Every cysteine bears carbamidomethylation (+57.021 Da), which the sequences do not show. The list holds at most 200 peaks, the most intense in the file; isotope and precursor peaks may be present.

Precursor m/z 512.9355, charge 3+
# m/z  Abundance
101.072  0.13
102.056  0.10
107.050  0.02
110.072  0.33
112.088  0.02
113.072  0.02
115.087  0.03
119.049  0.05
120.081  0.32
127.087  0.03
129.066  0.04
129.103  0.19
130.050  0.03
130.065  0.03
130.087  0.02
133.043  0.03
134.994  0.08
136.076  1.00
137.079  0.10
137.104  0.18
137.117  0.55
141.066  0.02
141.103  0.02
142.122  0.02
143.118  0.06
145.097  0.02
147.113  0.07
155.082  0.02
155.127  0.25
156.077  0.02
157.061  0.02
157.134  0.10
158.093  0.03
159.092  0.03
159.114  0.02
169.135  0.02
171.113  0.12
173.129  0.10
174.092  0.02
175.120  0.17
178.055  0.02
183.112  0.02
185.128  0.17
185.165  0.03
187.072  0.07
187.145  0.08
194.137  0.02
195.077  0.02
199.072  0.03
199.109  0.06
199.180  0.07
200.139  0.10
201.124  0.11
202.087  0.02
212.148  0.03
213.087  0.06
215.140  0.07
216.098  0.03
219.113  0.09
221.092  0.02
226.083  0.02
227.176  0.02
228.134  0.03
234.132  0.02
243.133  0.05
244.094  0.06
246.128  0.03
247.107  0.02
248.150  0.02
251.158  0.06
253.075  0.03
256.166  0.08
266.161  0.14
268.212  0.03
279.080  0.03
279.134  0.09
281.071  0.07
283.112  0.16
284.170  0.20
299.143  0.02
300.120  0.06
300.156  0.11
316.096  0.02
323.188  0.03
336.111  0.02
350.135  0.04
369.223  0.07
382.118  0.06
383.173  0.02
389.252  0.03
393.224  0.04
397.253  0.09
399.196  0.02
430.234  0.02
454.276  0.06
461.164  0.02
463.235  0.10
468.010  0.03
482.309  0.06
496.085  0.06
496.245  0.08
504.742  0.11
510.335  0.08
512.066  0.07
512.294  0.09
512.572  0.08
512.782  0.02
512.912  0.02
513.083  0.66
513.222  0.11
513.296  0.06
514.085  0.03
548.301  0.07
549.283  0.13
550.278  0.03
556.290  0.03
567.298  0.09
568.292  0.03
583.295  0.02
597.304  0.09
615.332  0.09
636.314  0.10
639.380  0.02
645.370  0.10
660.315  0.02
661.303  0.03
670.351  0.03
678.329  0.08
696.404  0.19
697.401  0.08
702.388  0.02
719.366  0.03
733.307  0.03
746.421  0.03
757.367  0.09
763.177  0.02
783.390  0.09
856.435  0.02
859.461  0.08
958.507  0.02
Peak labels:
y1 155.127
y2 284.170
y3 397.253
y4 510.335
y5 639.380
y6 696.404
y7 859.461
y7++ 430.234
b2 251.158
b4 463.235
b5 550.278
b6 678.329
y1-H2O 137.117
y2-H2O 266.161
b2-NH3 234.132
b6-H2O 660.315
b6-NH3 661.303
int. PDS 300.120
int. GEL 300.156
int. YGE 350.135
Imm-Q 101.072
Imm-E 102.056
Imm-Y 136.076
Imm-Y 13C 137.079
y6 13C 697.401
Peptide call: K[Label:13C(6)15N(2)]NPDSQYGELIEK[Label:13C(6)15N(2)], very strong, 99%
PTMs: a heavy SILAC label on K1 and a heavy SILAC label on K13; Elemental formula: C54[13C]12H105N13[15N]4O24; Mass error: +2.9 ppm; Explained intensity: 33%; Bond coverage: 10 of 12; Precursor neutral mass: 1535.785 Da

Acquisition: Sample details: organism: Homo sapiens; hepatitis C virus; strain: Huh7.5; material: cell lysate streptavidin pull-down; extract: biotinylated proteins, streptavidin enrichment, in-gel trypsin digest. Enzyme used for proteolysis: trypsin. Setup: Q Exactive, HCD.